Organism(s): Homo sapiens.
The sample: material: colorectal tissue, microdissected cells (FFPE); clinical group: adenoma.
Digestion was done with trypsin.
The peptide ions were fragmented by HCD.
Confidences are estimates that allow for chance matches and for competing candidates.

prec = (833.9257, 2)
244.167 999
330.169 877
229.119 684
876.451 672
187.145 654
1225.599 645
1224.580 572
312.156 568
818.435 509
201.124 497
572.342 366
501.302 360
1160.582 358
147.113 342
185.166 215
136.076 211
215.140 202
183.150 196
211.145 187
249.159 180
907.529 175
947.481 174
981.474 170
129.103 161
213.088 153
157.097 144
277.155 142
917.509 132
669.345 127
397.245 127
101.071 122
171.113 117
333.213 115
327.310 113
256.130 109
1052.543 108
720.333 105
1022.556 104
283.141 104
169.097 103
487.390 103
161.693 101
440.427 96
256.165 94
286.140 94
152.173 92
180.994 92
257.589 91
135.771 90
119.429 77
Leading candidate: VETIGDAYM(ox)VASGLPK
P(correct): 0.99
Alternative assignments: none found
Modified residues: oxidation on M9
Intensity explained: 63%
Residues whose order the peaks leave open: V1-E2, G5-D6, A7-Y8, M9-V10, S12-L14
Peaks accounted for:
| m/z | ion |
|---|---|
| 244.167 | y2 |
| 330.169 | b3 |
| 229.119 | b2 |
| 187.145 | internal-TI-28 |
| 1224.580 | y12 |
| 312.156 | b3-18 |
| 818.435 | y8 |
| 201.124 | a2 |
| 572.342 | y6 |
| 501.302 | y5 |
| 147.113 | y1 |
| 136.076 | imm(Y) |
| 215.140 | internal-TI |
| 183.150 | internal-LP-28 |
| 211.145 | internal-LP |
| 129.103 | y1-18 |
| 917.509 | y9-64 |
| 669.345 | y13^2 |
| 397.245 | y4-17 |
| 171.113 | internal-IG |
| 1052.543 | y10 |
| 286.140 | internal-IGD |